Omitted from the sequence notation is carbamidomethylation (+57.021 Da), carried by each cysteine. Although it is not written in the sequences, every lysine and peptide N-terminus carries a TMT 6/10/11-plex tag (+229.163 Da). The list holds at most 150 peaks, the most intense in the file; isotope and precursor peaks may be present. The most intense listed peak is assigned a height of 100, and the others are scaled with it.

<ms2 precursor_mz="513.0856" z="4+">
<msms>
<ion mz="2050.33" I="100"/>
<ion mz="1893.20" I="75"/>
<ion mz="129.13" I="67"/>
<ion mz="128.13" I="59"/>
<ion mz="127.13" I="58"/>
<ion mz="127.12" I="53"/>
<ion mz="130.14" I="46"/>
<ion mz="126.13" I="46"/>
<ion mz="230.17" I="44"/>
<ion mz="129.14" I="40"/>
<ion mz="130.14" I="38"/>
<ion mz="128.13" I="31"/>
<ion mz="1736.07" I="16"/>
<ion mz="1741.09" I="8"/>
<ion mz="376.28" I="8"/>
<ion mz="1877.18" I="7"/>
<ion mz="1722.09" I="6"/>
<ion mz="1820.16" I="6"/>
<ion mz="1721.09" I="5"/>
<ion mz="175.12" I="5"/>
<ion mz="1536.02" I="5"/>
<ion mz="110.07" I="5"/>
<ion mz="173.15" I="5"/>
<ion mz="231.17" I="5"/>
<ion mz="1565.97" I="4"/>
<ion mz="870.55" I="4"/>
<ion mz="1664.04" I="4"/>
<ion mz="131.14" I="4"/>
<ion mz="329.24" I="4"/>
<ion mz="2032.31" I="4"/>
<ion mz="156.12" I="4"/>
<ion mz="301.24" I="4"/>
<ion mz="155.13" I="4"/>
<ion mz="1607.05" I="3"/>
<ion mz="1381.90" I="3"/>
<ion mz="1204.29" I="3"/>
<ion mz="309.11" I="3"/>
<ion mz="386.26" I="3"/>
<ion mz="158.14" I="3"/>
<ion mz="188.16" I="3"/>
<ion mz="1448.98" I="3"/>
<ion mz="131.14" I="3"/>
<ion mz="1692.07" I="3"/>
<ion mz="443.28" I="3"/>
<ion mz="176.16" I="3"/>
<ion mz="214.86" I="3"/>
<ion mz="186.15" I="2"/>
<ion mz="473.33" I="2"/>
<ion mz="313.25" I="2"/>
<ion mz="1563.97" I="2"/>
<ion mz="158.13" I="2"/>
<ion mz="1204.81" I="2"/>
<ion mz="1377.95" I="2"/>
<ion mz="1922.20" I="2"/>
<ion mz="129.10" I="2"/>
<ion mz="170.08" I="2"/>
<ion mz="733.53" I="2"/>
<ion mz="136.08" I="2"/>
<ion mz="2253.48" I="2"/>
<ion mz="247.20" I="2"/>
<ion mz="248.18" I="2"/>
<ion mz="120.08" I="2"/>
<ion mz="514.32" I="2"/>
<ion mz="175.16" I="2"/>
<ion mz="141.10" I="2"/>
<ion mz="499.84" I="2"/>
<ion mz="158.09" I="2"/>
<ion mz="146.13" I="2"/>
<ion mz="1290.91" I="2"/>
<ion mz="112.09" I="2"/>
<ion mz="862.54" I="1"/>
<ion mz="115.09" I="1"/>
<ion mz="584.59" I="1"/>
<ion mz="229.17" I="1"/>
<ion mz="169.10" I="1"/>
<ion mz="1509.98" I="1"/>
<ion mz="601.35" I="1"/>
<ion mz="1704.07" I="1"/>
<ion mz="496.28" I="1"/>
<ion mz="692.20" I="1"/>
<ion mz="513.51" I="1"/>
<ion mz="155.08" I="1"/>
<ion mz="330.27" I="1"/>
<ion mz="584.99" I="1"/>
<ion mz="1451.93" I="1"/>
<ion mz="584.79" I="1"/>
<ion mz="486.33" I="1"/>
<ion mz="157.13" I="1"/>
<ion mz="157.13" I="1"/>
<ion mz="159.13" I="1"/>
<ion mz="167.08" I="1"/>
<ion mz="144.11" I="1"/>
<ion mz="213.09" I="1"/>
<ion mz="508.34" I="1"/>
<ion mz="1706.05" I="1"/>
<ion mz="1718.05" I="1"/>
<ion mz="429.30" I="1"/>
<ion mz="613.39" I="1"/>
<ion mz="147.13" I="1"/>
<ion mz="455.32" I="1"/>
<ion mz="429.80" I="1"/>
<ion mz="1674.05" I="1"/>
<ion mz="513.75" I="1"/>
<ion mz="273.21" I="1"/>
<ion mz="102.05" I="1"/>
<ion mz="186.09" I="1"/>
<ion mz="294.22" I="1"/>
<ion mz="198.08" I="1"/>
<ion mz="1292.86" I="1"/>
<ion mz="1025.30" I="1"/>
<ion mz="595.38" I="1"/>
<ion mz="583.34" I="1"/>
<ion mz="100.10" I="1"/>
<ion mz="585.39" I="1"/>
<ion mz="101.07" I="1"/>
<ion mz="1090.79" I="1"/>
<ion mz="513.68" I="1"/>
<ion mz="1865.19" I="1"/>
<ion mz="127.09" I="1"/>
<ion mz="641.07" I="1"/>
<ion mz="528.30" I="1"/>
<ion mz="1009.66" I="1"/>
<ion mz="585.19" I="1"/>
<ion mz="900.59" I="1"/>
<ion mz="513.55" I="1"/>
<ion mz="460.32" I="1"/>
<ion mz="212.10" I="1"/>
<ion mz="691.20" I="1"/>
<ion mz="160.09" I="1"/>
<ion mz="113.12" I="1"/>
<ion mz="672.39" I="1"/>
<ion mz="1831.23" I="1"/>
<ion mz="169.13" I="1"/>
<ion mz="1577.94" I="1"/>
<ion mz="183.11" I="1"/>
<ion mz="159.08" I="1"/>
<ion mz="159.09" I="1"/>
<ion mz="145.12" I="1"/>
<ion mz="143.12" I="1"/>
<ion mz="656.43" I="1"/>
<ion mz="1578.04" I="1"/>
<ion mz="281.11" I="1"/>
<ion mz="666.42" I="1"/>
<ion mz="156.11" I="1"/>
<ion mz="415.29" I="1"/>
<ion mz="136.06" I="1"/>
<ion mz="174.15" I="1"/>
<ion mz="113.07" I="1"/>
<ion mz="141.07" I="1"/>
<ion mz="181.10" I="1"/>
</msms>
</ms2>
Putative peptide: VNASASSLKKK
Match probability: 90%
Molecular formula: C80[13C]16H169N19[15N]4O24; Monoisotopic mass: 2048.3129 Da; Precursor error: +0.2 ppm; Bonds covered: 9 of 10; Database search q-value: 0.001; From protein: Fascin (FSCN1, Q16658); Location: 33-43; Protein's organism: Homo sapiens; Observed mass: 2048.313 Da; Order taken from the database: S7-L8
Peak identities:
  129.13 reporter ion
  128.13 reporter ion
  127.13 reporter ion
  127.12 reporter ion
  130.14 reporter ion
  126.13 reporter ion
  230.17 intact tag
  129.14 reporter ion
  130.14 reporter ion
  128.13 reporter ion
  376.28 y1
  1722.09 y10 isotope
  1721.09 y10
  1536.02 y8
  231.17 intact tag isotope
  131.14 reporter ion
  329.24 b1
  301.24 a1
  1607.05 y9
  1448.98 y7
  131.14 reporter ion
  443.28 b2
  1377.95 y6
  733.53 y2
  1290.91 y5
  601.35 b4
  1704.07 y10-17
  486.33 a3
  1674.05 b10
  583.34 b4-18
  1090.79 y3
  672.39 b5
  415.29 a2

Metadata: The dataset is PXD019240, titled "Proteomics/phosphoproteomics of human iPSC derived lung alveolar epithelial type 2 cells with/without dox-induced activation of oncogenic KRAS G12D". Taxon: Homo sapiens. Experimental condition: strain: iPSC line with NKX2-1 GFP and SFTPC tdTomato reporters; material: iPSC-derived alveolar epithelial type 2 cells; genotype: doxycycline-inducible KRAS G12D in AAVS1; extract: phosphopeptide enrichment; tmt mix: doxycycline vs vehicle. The proteins had been digested by trypsin. Acquisition instrument: Q Exactive HF-X. Multiply charged fragments may be listed at their singly charged m/z, since the data were charge-deconvoluted.